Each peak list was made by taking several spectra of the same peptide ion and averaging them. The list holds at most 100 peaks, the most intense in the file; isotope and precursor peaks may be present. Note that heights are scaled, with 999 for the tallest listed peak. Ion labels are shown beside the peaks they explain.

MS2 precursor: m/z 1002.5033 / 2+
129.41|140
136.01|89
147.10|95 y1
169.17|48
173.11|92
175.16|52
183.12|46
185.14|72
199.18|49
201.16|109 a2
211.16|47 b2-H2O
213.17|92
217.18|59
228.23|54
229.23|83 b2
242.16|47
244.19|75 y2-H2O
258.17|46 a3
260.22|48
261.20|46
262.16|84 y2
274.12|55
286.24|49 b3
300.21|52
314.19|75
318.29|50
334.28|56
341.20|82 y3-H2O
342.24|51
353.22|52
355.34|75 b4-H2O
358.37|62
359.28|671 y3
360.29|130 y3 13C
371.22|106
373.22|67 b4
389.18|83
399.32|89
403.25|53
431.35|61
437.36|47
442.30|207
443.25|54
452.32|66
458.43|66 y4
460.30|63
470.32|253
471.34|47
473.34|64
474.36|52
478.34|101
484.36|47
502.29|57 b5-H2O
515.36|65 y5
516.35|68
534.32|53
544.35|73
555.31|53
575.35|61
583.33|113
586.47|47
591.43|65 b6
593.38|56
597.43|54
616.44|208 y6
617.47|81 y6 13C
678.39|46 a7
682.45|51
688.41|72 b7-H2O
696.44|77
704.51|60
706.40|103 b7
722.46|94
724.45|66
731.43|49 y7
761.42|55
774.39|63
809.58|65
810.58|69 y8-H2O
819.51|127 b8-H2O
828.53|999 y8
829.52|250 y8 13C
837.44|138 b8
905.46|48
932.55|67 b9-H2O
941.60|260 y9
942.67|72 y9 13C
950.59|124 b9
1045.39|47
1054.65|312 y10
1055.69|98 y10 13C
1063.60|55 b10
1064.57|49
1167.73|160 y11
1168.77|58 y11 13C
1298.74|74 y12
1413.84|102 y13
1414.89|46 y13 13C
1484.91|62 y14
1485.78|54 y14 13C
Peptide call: LDGSFADMILIPDTGVPDK (prob. 0.99)
Mods: none
Chemical formula: C89H142N20O30S
Order not fixed by the main ion series: L1-D2

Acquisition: Sample organism: Zea mays. Method used for fragmentation: HCD. Fragments were measured at unit resolution, so match them within 0.5 m/z.